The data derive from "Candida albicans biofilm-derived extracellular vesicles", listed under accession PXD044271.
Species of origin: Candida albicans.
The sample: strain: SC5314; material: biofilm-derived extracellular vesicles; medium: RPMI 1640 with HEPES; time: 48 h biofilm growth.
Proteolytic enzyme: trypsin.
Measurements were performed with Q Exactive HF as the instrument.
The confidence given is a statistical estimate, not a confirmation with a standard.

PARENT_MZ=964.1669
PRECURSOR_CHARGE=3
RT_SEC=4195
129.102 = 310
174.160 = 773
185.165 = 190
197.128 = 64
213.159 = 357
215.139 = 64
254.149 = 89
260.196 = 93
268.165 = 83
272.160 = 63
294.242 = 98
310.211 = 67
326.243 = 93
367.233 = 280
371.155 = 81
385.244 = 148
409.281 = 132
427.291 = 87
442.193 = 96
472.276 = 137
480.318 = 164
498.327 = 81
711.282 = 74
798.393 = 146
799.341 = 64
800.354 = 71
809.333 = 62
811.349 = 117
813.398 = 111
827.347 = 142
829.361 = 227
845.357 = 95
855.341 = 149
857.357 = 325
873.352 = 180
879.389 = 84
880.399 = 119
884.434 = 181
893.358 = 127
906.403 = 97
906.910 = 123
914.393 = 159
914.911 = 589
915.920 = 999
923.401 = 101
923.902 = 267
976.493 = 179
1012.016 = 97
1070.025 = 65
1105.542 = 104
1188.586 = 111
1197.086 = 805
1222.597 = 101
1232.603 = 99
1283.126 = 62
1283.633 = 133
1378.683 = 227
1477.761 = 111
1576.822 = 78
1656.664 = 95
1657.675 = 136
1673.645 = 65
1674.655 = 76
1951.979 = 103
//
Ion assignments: 260.196 -> y2+ +LK; 472.276 -> y4+ +PD; 1222.597 -> y10+; 1378.683 -> y12+ +GV; 1477.761 -> y13+ +V; 1576.822 -> y14+ +V; 1951.979 -> y17+ +PMF; 976.493 -> y17++; 1012.016 -> y18++ +A; 1197.086 -> y22++; 1232.603 -> y23++ +A; 1283.126 -> y24++ +T; 213.159 -> b2+ +VI; 326.243 -> b3+ +I; 427.291 -> b4+ +T; 498.327 -> b5+ +A; 129.102 -> y1-H2O+; 409.281 -> b4-H2O+; 480.318 -> b5-H2O+; 185.165 -> a2+; 371.155 -> int. PSAD; 442.193 -> int. PSADA; 1283.633 -> y24++ M+1
Assignment: VIITAPSADAPMFVVGVNEDKYTPDLK, 90%
Calculated mass: 2889.4834 Da | Explained intensity: 35% | Backbone bonds with an ion: 12 of 26 | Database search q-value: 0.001